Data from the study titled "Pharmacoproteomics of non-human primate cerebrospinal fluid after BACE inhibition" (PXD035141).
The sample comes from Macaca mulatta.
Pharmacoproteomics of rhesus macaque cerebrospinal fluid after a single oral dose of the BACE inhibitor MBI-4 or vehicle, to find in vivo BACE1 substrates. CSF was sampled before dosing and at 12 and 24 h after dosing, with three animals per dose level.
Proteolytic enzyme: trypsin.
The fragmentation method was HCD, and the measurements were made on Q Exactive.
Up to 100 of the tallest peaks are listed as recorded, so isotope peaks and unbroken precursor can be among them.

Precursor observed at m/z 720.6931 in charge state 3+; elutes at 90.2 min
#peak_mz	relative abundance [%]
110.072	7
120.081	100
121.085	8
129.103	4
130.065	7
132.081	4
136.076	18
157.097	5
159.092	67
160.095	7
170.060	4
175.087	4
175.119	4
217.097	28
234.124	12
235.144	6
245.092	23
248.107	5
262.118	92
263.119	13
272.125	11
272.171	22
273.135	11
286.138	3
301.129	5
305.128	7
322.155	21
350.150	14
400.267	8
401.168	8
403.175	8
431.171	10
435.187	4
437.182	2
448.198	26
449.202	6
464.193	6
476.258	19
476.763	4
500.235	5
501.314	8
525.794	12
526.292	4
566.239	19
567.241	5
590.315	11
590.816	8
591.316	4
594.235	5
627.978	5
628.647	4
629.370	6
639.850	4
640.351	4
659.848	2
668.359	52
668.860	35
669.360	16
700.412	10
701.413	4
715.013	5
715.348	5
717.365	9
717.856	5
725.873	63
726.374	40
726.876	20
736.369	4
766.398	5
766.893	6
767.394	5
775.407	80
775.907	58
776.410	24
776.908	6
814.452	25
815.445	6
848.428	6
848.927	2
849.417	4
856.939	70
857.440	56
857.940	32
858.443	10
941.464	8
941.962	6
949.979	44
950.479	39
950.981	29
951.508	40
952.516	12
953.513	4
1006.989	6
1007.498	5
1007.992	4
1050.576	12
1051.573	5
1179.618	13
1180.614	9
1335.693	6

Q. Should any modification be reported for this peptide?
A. Modifications to report: none.

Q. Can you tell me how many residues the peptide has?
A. 18 residues.

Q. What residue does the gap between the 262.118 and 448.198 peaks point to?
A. The spacing comes out at 186.080. That corresponds to tryptophan (W), residue mass 186.079.

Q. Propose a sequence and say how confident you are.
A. FNWYVDGVEVHNAQTKPR
Match probability: 99%

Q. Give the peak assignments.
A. 110.072: imm(H); 120.081: imm(F); 121.085: imm(F) isotope; 129.103: internal GV-CO; 136.076: imm(Y); 157.097: internal GV; 159.092: imm(W); 160.095: imm(W) isotope; 175.119: y(1); 234.124: a(2); 245.092: b(2)-NH3; 262.118: b(2); 263.119: b(2) isotope; 272.125: internal VDG; 272.171: y(2); 273.135: internal NW-CO; 286.138: internal GVE; 301.129: internal NW; 322.155: internal WY-CO; 350.150: internal WY; 400.267: y(3); 401.168: internal DGVE; 431.171: b(3)-NH3; 435.187: internal YVDG; 448.198: b(3); 449.202: b(3) isotope; 464.193: internal NWY; 476.258: y(8) 2+; 476.763: y(8) 2+ isotope; 501.314: y(4); 525.794: y(9) 2+; 526.292: y(9) 2+ isotope; 590.315: y(10) 2+; 590.816: y(10) 2+ isotope; 591.316: y(10) 2+ 2nd isotope; 594.235: b(4)-NH3; 629.370: y(5); 639.850: y(11) 2+; 640.351: y(11) 2+ isotope; 659.848: y(12)-NH3 2+; 668.359: y(12) 2+; 668.860: y(12) 2+ isotope; 669.360: y(12) 2+ 2nd isotope; 700.412: y(6); 701.413: y(6) isotope; 715.013: prec-NH3 3+; 715.348: prec-NH3 3+ isotope; 717.365: y(13)-NH3 2+; 725.873: y(13) 2+; 726.374: y(13) 2+ isotope; 726.876: y(13) 2+ 2nd isotope; 766.398: y(14)-H2O 2+; 766.893: y(14)-NH3 2+; 767.394: y(14)-NH3 2+ isotope; 775.407: y(14) 2+; 775.907: y(14) 2+ isotope; 776.410: y(14) 2+ 2nd isotope; 776.908: y(14) 2+ 3rd isotope; 814.452: y(7); 848.428: y(15)-NH3 2+; 848.927: y(15)-NH3 2+ isotope; 856.939: y(15) 2+; 857.440: y(15) 2+ isotope; 857.940: y(15) 2+ 2nd isotope; 858.443: y(15) 2+ 3rd isotope; 941.464: y(16)-NH3 2+; 941.962: y(16)-NH3 2+ isotope; 949.979: y(16) 2+; 950.479: y(16) 2+ isotope; 950.981: y(16) 2+ 2nd isotope; 951.508: y(8); 952.516: y(8) isotope; 953.513: y(8) 2nd isotope; 1050.576: y(9); 1051.573: y(9) isotope; 1179.618: y(10); 1180.614: y(10) isotope

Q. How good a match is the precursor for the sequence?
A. The expected m/z is 720.6922, making the error +1.2 ppm.

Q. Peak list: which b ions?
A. b2 and b3.

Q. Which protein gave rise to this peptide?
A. Ig-like domain-containing protein (F7HL06), residues 192 to 209; number of other genes with the same peptide: 8.